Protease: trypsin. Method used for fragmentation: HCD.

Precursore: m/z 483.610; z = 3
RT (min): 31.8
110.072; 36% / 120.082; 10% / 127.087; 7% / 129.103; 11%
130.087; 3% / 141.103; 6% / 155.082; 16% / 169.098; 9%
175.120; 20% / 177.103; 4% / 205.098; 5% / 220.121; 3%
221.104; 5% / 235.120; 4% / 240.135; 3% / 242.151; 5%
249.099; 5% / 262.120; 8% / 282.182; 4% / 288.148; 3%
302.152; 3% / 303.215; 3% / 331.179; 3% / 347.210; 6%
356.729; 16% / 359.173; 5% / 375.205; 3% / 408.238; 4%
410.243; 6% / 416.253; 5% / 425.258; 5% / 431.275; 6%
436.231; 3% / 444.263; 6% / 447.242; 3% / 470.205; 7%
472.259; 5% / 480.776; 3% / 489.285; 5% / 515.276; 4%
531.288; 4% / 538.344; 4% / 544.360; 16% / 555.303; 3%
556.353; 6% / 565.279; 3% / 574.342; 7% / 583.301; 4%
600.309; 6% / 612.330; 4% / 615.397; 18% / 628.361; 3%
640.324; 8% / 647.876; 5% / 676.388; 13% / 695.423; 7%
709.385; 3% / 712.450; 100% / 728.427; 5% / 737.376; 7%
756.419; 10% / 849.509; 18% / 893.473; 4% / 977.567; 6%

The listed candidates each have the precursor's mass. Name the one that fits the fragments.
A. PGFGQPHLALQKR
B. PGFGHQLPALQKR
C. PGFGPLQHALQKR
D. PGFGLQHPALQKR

Answer: D (PGFGLQHPALQKR). Matched ions (b and y): 11 for A, 14 for B, 11 for C and 19 for D.

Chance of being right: 99%
Peak annotations:
  110.072 immonium H
  120.082 immonium F
  127.087 a2
  141.103 internal-PA-CO
  155.082 b2
  169.098 internal-PA
  175.120 y1
  177.103 internal-GF-CO
  205.098 internal-GF
  235.120 internal-HP
  242.151 internal-LQ
  262.120 internal-GFG
  282.182 internal-PAL
  302.152 b3
  303.215 y2
  331.179 a4
  356.729 y6++
  359.173 b4
  375.205 internal-GFGL
  410.243 internal-PALQ
  425.258 y7++
  431.275 y3
  436.231 internal-GLQH
  444.263 a5
  472.259 b5
  480.776 y8-NH3++
  489.285 y8++
  544.360 y4
  574.342 y10++
  615.397 y5
  647.876 y11++
  676.388 y12++
  695.423 y6-NH3
  709.385 a7
  712.450 y6
  737.376 b7
  849.509 y7
  977.567 y8